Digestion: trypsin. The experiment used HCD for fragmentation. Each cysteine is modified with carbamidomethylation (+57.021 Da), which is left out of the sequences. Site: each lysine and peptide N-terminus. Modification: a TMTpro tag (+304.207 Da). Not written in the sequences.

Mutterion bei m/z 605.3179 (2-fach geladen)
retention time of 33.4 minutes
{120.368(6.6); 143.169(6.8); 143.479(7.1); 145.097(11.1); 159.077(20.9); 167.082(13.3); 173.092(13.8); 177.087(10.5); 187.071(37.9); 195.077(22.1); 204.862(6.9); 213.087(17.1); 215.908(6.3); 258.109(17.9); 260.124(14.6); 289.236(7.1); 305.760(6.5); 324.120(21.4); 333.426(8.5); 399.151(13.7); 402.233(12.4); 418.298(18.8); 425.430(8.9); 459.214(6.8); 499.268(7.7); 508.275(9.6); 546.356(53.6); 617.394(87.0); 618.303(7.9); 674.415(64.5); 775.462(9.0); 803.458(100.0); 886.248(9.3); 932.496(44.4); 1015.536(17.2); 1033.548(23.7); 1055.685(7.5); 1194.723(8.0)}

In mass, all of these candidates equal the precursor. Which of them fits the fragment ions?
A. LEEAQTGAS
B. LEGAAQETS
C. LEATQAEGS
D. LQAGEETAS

LQAGEETAS, listed as D.

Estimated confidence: confident
Ion assignments: 145.097 (int TA-CO), 159.077 (y2-H2O), 173.092 (int TA), 177.087 (y2), 187.071 (int GE), 258.109 (int AGE), 260.124 (y3-H2O), 418.298 (b1), 546.356 (b2), 617.394 (b3), 674.415 (b4), 775.462 (a5), 803.458 (b5), 932.496 (b6), 1015.536 (b7-H2O), 1033.548 (b7)